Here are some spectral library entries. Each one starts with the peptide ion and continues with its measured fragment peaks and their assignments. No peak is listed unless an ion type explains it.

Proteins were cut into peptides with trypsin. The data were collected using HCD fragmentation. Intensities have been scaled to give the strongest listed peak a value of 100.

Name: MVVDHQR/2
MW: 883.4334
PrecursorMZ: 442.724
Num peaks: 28
104.053 36 Imm-M
110.071 7 Imm-H
112.087 2 Imm-R-NH3
175.119 15 y1+
203.121 100 a2+
231.116 22 b2+
253.093 3 internal DH
266.125 2 internal HQ
269.129 2 y4-H2O++
278.135 6 y4++
286.151 5 y2-NH3+
303.177 8 y2+
314.171 1 internal VVD
318.664 1 y5-H2O++
327.670 12 y5++
352.162 3 internal VDH
377.203 8 y6++
423.210 6 y3-NH3+
440.237 59 y3+
480.222 2 internal VDHQ
538.237 4 y4-NH3+
555.264 38 y4+
636.320 4 y5-H2O+
637.306 7 y5-NH3+
654.332 73 y5+
735.392 2 y6-H2O+
736.376 2 y6-NH3+
753.400 24 y6+
Probability correct: 99%

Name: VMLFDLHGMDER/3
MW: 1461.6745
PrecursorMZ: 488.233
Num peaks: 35
104.053 30 Imm-M
110.071 54 Imm-H
120.081 36 Imm-F
175.119 26 y1+
195.088 3 internal HG
203.121 82 a2+
217.137 57 internal ML-CO
223.156 4 internal LH-CO
231.116 13 b2+
233.165 20 internal LF-CO
235.108 3 internal FD-CO
245.132 24 internal ML
251.151 10 internal LH
261.160 9 internal LF
263.103 10 internal FD
286.150 4 y2-H2O+
287.135 4 y2-NH3+
304.162 100 y2+
366.177 3 internal DLH
372.658 46 y6++
376.187 32 internal LFD
419.190 4 y3+
429.202 14 y7++
441.156 16 internal HGMD
507.227 5 internal MLFD
513.247 4 internal FDLH
550.229 7 y4+
560.247 17 y9++
607.251 77 y5+
616.792 15 y10++
744.310 61 y6+
857.395 26 y7+
972.420 27 y8+
1101.477 4 y9-H2O+
1119.487 20 y9+
Probability correct: 99%

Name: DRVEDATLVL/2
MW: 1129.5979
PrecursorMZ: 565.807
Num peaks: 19
132.102 17 y1+
213.160 2 y2-H2O+
231.171 27 y2+
255.111 1 b2-NH3+
308.140 2 b5++
343.659 2 b6++
385.177 14 b7-H2O++
394.183 5 b7++
500.245 6 b4+
615.274 20 b5+
686.312 16 b6+
759.365 8 a7+
769.348 61 b7-H2O+
787.359 78 b7+
872.448 56 a8+
882.432 7 b8-H2O+
900.443 100 b8+
971.516 9 a9+
999.512 11 b9+
Probability correct: 99%

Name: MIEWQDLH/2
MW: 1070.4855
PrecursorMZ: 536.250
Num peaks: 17
101.071 9 Imm-Q
102.055 64 Imm-E
104.053 31 Imm-M
110.071 58 Imm-H
156.077 45 y1+
159.092 12 Imm-W
217.137 100 a2+
245.132 14 b2+
251.151 10 y2-H2O+
269.161 15 y2+
384.189 11 y3+
430.173 8 internal WQD
495.220 5 y4-NH3+
512.247 6 y4+
698.328 15 y5+
827.373 14 y6+
940.453 5 y7+
Probability correct: 99%